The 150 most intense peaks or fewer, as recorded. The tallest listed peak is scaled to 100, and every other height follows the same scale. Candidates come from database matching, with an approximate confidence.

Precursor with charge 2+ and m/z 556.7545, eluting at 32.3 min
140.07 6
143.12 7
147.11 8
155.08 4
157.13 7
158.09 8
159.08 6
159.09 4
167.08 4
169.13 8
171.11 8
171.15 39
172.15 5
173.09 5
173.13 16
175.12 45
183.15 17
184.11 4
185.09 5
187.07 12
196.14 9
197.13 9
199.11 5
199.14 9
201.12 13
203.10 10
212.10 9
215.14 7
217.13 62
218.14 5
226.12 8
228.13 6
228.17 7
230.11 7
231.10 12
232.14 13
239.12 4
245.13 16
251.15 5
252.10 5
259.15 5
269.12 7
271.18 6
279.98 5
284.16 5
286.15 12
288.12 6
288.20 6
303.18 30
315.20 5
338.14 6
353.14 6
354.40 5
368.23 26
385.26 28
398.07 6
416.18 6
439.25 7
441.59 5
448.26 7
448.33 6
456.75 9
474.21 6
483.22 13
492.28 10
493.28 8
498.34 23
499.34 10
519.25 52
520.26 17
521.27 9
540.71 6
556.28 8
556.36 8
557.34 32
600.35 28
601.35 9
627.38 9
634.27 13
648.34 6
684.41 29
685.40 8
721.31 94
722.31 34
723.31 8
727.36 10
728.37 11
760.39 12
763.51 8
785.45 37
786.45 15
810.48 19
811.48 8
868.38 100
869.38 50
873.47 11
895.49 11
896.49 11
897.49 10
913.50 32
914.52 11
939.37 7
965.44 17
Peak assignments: 175.12 [y1], 303.18 [y2], 519.25 [y4], 634.27 [y5], 721.31 [y6], 868.38 [y7], 965.44 [y8], 483.22 [y8++], 245.13 [b2], 158.09 [y1-NH3], 286.15 [y2-NH3], 474.21 [y8-H2O++], 217.13 [a2], 218.14 [a2 13C], 520.26 [y4 13C], 722.31 [y6 13C], 723.31 [y6 13C2], 869.38 [y7 13C]
Ranking:
1. FPFSDSEQR 99%
Mods: none | Chemical formula: C49H69N13O17 | Calculated mass: 1111.4934 Da | Matched intensity: 40% | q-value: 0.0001 | Source protein: Lysine--tRNA ligase (MMYC01_200066, A0A150ASN7) | Organism: Madurella mycetomatis | Measured neutral mass: 1111.494 Da

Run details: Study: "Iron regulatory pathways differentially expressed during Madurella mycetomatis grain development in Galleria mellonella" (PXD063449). The biological material was derived from Madurella mycetomatis. Conditions of this sample: strain: MM55; material: mycelia; treatment: iron limitation; time: 7 days; medium: iron-deplete yeast nitrogen base with glucose and glutamine, pH 6.5; extract: SDS lysate, FASP tryptic digest. The protease used was trypsin. Run on Q Exactive, fragmented with HCD.